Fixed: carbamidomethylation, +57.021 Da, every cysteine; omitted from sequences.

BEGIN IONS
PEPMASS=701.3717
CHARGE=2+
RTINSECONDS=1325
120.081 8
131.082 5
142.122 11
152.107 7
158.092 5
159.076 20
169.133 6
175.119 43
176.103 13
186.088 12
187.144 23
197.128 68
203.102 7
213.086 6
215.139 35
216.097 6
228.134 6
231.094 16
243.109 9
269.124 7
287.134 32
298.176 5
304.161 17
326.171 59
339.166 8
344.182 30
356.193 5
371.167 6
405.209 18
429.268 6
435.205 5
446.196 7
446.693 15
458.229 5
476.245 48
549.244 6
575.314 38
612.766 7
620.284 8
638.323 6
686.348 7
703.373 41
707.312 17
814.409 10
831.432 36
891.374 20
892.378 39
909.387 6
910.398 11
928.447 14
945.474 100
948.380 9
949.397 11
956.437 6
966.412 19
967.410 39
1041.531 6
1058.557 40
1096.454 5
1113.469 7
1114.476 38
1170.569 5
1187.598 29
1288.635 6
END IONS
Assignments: 175.119 (y1), 304.161 (y2), 405.209 (y3), 476.245 (y4), 575.314 (y5), 703.373 (y6), 831.432 (y7), 945.474 (y8), 1058.557 (y9), 1187.598 (y10), 215.139 (b2), 344.182 (b3), 158.092 (y1-NH3), 287.134 (y2-NH3), 686.348 (y6-NH3), 814.409 (y7-NH3), 928.447 (y8-NH3), 1041.531 (y9-NH3), 1170.569 (y10-NH3), 197.128 (b2-H2O), 326.171 (b3-H2O), 187.144 (a2), 228.134 (int(IN)), 243.109 (int(NQ)), 356.193 (int(INQ)), 371.167 (int(NQQ))
Sequence: LTEINQQVATER
Certainty: confident
Theoretical neutral mass: 1400.7260 Da
Share of listed intensity explained: 62%
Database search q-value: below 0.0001

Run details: The protease here was trypsin. Which instrument and fragmentation? Q Exactive and HCD.